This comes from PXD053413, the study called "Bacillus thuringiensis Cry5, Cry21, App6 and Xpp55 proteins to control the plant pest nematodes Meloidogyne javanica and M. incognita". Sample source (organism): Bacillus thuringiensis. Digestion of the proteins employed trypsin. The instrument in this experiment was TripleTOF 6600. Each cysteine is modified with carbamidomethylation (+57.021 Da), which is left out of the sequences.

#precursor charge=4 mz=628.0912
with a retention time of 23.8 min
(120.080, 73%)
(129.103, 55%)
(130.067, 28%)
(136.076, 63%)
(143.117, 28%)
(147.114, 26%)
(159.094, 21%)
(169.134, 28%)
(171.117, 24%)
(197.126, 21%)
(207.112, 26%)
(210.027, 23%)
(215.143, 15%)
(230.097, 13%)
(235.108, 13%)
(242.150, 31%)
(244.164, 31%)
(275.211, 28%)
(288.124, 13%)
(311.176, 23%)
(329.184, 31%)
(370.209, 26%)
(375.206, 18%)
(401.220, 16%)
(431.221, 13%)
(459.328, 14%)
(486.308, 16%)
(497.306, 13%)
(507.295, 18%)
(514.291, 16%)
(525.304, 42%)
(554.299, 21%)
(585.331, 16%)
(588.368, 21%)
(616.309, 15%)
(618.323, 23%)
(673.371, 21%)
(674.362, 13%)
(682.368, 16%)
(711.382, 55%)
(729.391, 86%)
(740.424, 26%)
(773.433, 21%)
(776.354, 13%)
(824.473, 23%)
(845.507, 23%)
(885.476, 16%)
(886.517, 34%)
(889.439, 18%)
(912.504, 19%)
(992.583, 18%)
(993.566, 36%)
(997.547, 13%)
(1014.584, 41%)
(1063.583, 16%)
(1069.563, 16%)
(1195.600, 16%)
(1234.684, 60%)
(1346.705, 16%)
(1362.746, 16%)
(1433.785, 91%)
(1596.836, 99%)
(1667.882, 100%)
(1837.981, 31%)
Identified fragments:
  147.114 y_1
  275.211 y_2
  459.328 y_4
  588.368 y_5
  845.507 y_7
  992.583 y_8
  1234.684 y_11
  1362.746 y_12
  1433.785 y_13
  1596.836 y_14
  1667.882 y_15
  1837.981 y_17
  329.184 b_3
  525.304 b_5
  729.391 b_7
  129.103 y_1-H2O
  673.371 y_12-NH3 2+
  311.176 b_3-H2O
  507.295 b_5-H2O
  711.382 b_7-H2O
  824.473 b_8-H2O
  207.112 AY-CO internal
  235.108 AY internal
  242.150 GLA internal
  401.220 PVFG internal
  120.080 immonium F
  136.076 immonium Y
Shortlist:
#1 QSIPVFGLAYAQGNAFKEEIAKK - 99%
Chemical formula: C116H181N29O33 | Calculated mass: 2508.3377 Da | Mass error: -0.8 ppm | Matched intensity: 60% | Bonds covered: 15 of 22